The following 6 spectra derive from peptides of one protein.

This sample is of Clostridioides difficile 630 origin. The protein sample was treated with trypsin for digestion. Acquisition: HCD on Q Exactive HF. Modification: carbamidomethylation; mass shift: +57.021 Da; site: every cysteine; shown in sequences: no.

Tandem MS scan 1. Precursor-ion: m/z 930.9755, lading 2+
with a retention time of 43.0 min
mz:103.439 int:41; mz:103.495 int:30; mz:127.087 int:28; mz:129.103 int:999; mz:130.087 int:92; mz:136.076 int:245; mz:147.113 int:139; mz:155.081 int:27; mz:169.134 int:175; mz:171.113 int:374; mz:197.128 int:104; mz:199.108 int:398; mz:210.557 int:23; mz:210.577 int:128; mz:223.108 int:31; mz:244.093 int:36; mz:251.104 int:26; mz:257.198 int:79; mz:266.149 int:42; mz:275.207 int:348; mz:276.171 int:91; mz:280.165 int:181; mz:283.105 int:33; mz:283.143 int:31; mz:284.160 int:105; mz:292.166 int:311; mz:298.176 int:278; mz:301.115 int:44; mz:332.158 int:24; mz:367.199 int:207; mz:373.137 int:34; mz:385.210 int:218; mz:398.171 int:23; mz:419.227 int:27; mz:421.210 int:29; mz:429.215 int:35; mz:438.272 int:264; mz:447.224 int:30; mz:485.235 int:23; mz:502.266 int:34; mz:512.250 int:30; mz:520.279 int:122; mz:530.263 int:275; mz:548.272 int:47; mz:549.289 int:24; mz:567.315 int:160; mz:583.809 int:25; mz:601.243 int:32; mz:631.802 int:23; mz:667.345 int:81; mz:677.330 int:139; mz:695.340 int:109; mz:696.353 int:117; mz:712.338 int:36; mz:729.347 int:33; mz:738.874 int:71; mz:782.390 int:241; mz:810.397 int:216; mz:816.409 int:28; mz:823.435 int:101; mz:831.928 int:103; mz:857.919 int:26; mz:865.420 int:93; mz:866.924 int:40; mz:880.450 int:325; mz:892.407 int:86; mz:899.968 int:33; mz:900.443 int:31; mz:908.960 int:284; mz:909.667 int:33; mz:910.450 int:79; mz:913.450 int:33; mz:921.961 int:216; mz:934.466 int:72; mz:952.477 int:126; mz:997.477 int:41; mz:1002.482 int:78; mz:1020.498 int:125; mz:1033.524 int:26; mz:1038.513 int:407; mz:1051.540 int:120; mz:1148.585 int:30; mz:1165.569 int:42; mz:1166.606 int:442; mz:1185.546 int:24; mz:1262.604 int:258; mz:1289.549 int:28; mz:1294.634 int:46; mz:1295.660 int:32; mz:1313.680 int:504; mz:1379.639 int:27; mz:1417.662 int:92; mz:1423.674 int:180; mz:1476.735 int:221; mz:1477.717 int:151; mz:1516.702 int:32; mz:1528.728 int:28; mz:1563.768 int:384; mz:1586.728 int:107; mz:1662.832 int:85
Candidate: TPVSYFKEVNEEYKK (0.99)
Ions assigned:
- 129.103: y1-H2O
- 130.087: y1-NH3
- 136.076: imm(Y)
- 147.113: y1
- 169.134: int. PV-CO
- 171.113: a2
- 197.128: int. PV
- 199.108: b2
- 223.108: int. SY-CO
- 244.093: int. NE
- 251.104: int. SY
- 257.198: y2-H2O
- 266.149: int. PVS-H2O
- 275.207: y2
- 276.171: int. FK
- 280.165: b3-H2O
- 284.160: int. PVS
- 292.166: int. YK
- 298.176: b3
- 367.199: b4-H2O
- 373.137: int. NEE
- 385.210: b4
- 398.171: int. SYF
- 421.210: int. EYK
- 438.272: y3
- 447.224: int. PVSY
- 520.279: a5
- 530.263: b5-H2O
- 548.272: b5
- 567.315: y4
- 583.809: y9 2+
- 667.345: a6
- 677.330: b6-H2O
- 695.340: b6
- 696.353: y5
- 712.338: b12 2+
- 738.874: y11 2+
- 782.390: y12 2+
- 810.397: y6
- 823.435: b7
- 831.928: y13 2+
- 857.919: b14 2+
- 880.450: y14 2+
- 921.961: prec-H2O 2+
- 934.466: b8-H2O
- 952.477: b8
- 1020.498: y8-H2O
- 1033.524: b9-H2O
- 1038.513: y8
- 1051.540: b9
- 1166.606: y9
- 1294.634: b11
- 1295.660: y10-H2O
- 1313.680: y10
- 1423.674: b12
- 1476.735: y11
- 1563.768: y12
- 1586.728: b13
- 1662.832: y13
Apparently also in the isolation window: EGNLANPYHTSWGASTR/2 at m/z 930.93, with b3 301.115, b5 485.235, y8 865.420, y9 1002.482

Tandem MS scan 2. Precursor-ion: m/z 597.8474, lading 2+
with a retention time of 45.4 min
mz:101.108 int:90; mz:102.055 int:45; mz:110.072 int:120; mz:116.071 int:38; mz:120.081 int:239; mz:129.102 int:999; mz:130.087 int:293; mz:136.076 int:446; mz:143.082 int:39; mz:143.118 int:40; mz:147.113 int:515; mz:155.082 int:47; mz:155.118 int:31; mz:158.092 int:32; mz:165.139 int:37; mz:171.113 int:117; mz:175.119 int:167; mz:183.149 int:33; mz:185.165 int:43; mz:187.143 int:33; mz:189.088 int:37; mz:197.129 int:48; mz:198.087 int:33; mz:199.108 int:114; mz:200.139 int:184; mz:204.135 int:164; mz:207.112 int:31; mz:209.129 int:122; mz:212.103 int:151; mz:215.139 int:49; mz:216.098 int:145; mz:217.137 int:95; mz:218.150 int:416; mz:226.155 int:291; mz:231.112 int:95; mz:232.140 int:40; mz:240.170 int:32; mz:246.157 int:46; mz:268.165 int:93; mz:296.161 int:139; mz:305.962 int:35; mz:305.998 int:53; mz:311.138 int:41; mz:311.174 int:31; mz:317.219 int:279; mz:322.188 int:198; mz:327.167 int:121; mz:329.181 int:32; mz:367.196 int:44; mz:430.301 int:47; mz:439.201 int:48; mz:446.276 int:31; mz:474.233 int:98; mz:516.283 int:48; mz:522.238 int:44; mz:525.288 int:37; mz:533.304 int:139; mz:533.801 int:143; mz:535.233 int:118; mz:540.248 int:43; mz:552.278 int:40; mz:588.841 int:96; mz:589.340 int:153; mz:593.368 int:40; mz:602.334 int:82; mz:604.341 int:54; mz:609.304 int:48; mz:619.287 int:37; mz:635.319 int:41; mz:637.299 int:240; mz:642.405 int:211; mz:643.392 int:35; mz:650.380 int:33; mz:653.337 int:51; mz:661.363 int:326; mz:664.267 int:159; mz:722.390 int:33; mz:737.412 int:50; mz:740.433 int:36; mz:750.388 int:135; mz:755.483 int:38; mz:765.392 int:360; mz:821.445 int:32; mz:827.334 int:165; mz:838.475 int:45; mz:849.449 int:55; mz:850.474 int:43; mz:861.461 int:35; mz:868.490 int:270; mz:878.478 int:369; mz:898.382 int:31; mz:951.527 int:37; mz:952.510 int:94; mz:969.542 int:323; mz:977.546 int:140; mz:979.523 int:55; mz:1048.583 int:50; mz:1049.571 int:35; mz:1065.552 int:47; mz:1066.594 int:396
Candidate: KPTGAFYIVAK (0.99)
Ions assigned:
- 101.108: a1
- 120.081: imm(F)
- 129.102: y1-H2O
- 130.087: y1-NH3
- 136.076: imm(Y)
- 143.118: int. VA-CO
- 147.113: y1
- 171.113: int. VA
- 199.108: int. PT
- 200.139: y2-H2O
- 209.129: b2-NH3
- 218.150: y2
- 226.155: b2
- 311.138: int. FY
- 317.219: y3
- 327.167: int. PTGA
- 367.196: b4-NH3
- 430.301: y4
- 439.201: int. GAFY
- 474.233: int. PTGAF
- 516.283: b10-NH3 2+
- 525.288: y10-NH3 2+
- 533.801: y10 2+
- 588.841: prec-H2O 2+
- 589.340: prec-NH3 2+
- 593.368: y5
- 602.334: b6
- 637.299: int. PTGAFY
- 740.433: y6
- 765.392: b7
- 868.490: y8
- 878.478: b8
- 951.527: y9-H2O
- 952.510: y9-NH3
- 969.542: y9
- 977.546: b9
- 1048.583: b10
- 1049.571: y10-NH3
- 1066.594: y10

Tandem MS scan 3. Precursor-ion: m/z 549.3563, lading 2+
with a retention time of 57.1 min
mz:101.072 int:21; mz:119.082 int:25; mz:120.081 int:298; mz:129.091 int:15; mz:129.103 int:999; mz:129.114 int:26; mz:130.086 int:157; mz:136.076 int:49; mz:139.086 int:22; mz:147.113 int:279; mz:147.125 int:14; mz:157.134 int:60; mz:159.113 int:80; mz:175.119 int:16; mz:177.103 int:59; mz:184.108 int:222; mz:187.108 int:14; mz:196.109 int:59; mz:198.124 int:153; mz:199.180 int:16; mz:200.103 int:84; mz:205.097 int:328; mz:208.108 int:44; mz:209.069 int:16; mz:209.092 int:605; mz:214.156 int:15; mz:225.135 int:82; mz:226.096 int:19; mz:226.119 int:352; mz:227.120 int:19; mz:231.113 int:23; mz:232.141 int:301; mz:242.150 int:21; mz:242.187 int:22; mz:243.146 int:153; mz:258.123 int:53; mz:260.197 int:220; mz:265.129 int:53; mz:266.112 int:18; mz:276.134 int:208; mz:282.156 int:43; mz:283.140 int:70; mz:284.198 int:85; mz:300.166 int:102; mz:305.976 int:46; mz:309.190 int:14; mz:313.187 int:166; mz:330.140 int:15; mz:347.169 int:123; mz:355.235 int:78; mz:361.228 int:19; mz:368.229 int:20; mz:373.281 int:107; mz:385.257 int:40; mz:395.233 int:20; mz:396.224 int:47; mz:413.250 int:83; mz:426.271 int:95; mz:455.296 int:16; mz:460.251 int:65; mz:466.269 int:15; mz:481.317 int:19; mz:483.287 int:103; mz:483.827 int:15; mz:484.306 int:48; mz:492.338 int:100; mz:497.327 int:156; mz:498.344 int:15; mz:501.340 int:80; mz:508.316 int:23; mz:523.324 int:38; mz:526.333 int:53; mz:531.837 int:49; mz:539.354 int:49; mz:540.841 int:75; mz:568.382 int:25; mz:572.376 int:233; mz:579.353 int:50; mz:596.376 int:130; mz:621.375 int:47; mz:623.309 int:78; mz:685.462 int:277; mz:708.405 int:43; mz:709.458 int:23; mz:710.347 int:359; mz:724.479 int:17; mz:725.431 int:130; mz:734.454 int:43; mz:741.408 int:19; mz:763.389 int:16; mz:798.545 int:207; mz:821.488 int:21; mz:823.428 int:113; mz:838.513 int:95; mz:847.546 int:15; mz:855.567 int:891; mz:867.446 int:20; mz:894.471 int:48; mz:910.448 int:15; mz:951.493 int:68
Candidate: NKGLIAQILK (0.99)
Ions assigned:
- 101.072: imm(Q)
- 129.103: y1-H2O
- 130.086: y1-NH3
- 147.113: y1
- 225.135: b2-H2O
- 226.119: b2-NH3
- 227.120: b2-NH3 iso1
- 242.187: y2-H2O
- 243.146: b2
- 260.197: y2
- 282.156: b3-H2O
- 283.140: b3-NH3
- 284.198: int. GLI
- 300.166: b3
- 313.187: int. IAQ
- 355.235: int. QIL
- 373.281: y3
- 385.257: a4
- 396.224: b4-NH3
- 413.250: b4
- 426.271: int. LIAQ
- 492.338: y9 2+
- 498.344: a5
- 501.340: y4
- 526.333: b5
- 540.841: prec-NH3 2+
- 572.376: y5
- 685.462: y6
- 708.405: b7-NH3
- 725.431: b7
- 798.545: y7
- 821.488: b8-NH3
- 838.513: b8
- 855.567: y8

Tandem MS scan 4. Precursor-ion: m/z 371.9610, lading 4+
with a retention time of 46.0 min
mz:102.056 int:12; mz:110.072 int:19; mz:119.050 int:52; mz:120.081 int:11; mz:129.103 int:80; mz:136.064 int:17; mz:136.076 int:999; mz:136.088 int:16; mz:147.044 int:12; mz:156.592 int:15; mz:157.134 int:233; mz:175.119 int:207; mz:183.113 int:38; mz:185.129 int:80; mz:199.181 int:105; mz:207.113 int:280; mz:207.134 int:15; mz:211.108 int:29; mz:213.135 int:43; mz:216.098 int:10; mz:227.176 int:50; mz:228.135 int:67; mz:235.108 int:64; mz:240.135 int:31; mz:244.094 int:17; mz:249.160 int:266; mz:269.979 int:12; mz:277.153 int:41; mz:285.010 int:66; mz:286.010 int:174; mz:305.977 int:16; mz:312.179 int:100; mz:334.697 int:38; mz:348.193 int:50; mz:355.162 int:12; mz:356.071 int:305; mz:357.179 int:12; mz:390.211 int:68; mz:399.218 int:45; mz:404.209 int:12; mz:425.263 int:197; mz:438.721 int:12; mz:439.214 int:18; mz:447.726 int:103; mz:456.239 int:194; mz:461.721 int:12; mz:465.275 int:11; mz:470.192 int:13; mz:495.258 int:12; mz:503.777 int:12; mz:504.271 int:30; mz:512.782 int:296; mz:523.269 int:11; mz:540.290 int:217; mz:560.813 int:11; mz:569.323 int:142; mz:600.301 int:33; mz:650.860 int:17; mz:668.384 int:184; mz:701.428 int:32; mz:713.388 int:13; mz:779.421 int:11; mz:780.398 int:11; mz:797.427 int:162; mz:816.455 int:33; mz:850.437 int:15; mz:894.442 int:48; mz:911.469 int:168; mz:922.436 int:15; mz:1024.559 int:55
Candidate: LAYILNEKDLHR (0.99)
Ions assigned:
- 102.056: imm(E)
- 110.072: imm(H)
- 136.076: imm(Y)
- 156.592: y2 2+
- 157.134: a2
- 175.119: y1
- 185.129: b2
- 199.181: int. IL-CO
- 207.113: int. AY-CO
- 213.135: y3 2+
- 216.098: int. NE-CO
- 227.176: int. IL
- 228.135: int. LN
- 235.108: int. AY
- 244.094: int. NE
- 249.160: int. YI-CO
- 277.153: int. YI
- 312.179: y2
- 334.697: y5 2+
- 348.193: b3
- 357.179: int. LNE
- 390.211: y6-H2O 2+
- 399.218: y6 2+
- 425.263: y3
- 447.726: y7-NH3 2+
- 456.239: y7 2+
- 503.777: y8-H2O 2+
- 504.271: y8-NH3 2+
- 512.782: y8 2+
- 523.269: y4-NH3
- 540.290: y4
- 560.813: y9-NH3 2+
- 569.323: y9 2+
- 650.860: y10 2+
- 668.384: y5
- 779.421: y6-H2O
- 780.398: y6-NH3
- 797.427: y6
- 894.442: y7-NH3
- 911.469: y7
- 1024.559: y8

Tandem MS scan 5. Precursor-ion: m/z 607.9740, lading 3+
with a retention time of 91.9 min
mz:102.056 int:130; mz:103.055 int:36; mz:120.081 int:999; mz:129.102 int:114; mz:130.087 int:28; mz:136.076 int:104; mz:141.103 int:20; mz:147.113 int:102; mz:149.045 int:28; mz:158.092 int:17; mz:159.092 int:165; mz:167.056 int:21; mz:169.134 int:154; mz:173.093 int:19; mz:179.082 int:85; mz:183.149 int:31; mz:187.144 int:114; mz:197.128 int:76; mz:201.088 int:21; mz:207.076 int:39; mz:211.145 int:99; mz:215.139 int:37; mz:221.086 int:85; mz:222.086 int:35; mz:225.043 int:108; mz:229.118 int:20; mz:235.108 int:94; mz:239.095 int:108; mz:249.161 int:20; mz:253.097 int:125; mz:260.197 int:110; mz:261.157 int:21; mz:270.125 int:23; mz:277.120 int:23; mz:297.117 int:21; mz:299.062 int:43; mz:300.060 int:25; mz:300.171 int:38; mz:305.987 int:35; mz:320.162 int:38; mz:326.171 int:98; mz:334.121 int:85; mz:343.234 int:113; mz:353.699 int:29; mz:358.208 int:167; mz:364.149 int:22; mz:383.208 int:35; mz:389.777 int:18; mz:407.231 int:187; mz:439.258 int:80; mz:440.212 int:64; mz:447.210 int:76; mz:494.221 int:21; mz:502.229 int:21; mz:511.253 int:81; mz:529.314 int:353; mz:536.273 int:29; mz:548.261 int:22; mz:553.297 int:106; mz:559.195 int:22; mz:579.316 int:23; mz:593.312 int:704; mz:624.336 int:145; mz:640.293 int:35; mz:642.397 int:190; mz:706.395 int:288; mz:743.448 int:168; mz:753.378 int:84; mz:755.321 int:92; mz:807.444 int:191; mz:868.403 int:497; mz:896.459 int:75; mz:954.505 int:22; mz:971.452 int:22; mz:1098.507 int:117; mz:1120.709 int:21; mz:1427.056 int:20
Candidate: LPVENAEDFTIWM[Oxidation]LK (0.99)
Ions assigned:
- 102.056: imm(E)
- 120.081: imm(F)
- 129.102: y1-H2O
- 130.087: y1-NH3
- 147.113: y1
- 159.092: imm(W)
- 169.134: int. PV-CO
- 173.093: int. AE-CO
- 183.149: a2
- 187.144: int. TI-CO
- 197.128: int. PV
- 201.088: int. AE
- 211.145: b2
- 215.139: int. TI
- 229.118: int. VE
- 260.197: y2
- 300.171: int. IW
- 326.171: int. PVE
- 334.121: int. WM[Oxidation]
- 343.234: y3-CH4SO
- 353.699: y5 2+
- 364.149: int. DFT
- 407.231: y3
- 439.258: b4
- 440.212: int. PVEN
- 447.210: int. IWM[Oxidation]
- 511.253: int. PVENA
- 529.314: y4-CH4SO
- 536.273: b5-NH3
- 553.297: b5
- 593.312: y4
- 624.336: b6
- 640.293: int. PVENAE
- 642.397: y5-CH4SO
- 706.395: y5
- 743.448: y6-CH4SO
- 753.378: b7
- 807.444: y6
- 868.403: b8
- 954.505: y7
- 1098.507: b10-H2O

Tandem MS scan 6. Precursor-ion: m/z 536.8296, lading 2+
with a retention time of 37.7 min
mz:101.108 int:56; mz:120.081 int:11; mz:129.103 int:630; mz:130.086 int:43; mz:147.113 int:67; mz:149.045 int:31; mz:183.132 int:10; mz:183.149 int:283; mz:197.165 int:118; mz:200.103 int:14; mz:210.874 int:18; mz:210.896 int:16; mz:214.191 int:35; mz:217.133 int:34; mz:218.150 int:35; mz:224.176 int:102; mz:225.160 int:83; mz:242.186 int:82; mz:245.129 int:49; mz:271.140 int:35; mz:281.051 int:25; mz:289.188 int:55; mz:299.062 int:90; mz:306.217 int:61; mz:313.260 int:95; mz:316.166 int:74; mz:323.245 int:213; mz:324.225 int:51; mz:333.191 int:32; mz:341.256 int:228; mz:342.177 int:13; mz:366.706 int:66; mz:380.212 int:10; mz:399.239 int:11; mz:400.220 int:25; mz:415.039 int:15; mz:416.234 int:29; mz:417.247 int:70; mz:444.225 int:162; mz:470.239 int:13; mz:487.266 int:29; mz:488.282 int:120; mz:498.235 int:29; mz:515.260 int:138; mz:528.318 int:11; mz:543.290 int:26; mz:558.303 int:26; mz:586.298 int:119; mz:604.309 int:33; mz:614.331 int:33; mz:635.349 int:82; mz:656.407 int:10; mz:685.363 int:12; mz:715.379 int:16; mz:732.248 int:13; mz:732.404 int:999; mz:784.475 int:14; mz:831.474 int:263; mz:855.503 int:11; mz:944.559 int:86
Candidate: KLVPFAQAAK (0.99)
Ions assigned:
- 101.108: a1
- 120.081: imm(F)
- 129.103: y1-H2O
- 130.086: y1-NH3
- 147.113: y1
- 200.103: int. AQ
- 214.191: a2
- 217.133: int. PF-CO
- 218.150: y2
- 224.176: b2-H2O
- 225.160: b2-NH3
- 242.186: b2
- 245.129: int. PF
- 271.140: int. AQA
- 289.188: y3
- 313.260: a3
- 316.166: int. PFA
- 323.245: b3-H2O
- 324.225: b3-NH3
- 341.256: b3
- 342.177: int. AQAA
- 366.706: y7 2+
- 400.220: y4-NH3
- 417.247: y4
- 444.225: int. PFAQ
- 488.282: y5
- 515.260: int. PFAQA
- 528.318: prec-NH3 2+
- 586.298: int. PFAQAA
- 635.349: y6
- 656.407: b6
- 715.379: y7-NH3
- 732.404: y7
- 784.475: b7
- 831.474: y8
- 855.503: b8
- 944.559: y9

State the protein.
Aminotransferase (aspB, Q18BK6).

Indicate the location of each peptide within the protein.
KLVPFAQAAK (17-26), NKGLIAQILK (251-260), TPVSYFKEVNEEYKK (282-296), KPTGAFYIVAK (315-325), LPVENAEDFTIWMLK (326-340), LAYILNEKDLHR (370-381).

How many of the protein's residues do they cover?
Sequence coverage: 73/398 residues, 18%.